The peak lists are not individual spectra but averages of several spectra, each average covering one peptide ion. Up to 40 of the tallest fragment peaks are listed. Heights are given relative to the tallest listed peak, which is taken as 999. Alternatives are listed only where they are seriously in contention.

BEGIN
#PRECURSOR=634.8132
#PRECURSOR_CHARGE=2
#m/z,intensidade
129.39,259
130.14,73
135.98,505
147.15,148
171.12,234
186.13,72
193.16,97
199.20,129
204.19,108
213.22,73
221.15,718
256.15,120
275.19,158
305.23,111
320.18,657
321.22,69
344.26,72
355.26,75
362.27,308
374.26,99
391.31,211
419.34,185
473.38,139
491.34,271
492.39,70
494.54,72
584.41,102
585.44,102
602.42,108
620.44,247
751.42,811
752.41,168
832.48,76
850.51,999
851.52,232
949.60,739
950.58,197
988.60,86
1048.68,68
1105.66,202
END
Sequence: YGVVVMEEGTGK
How sure: near certain, 99%
PTMs: none; Chemical formula: C55H89N13O19S
Explained peaks:
m/z 147.15: y1
m/z 204.19: y2
m/z 305.23: y3
m/z 362.27: y4
m/z 491.34: y5
m/z 620.44: y6
m/z 751.42: y7
m/z 850.51: y8
m/z 949.60: y9
m/z 1048.68: y10
m/z 1105.66: y11
m/z 221.15: b2
m/z 320.18: b3
m/z 419.34: b4
m/z 186.13: y2-H2O
m/z 344.26: y4-H2O
m/z 473.38: y5-H2O
m/z 602.42: y6-H2O
m/z 832.48: y8-H2O
m/z 193.16: a2
m/z 391.31: a4
m/z 492.39: y5 iso1
m/z 752.41: y7 iso1
m/z 851.52: y8 iso1
m/z 950.58: y9 iso1

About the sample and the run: Species sampled: Zea mays. These are HCD spectra. Fragment tolerance: 0.5 m/z.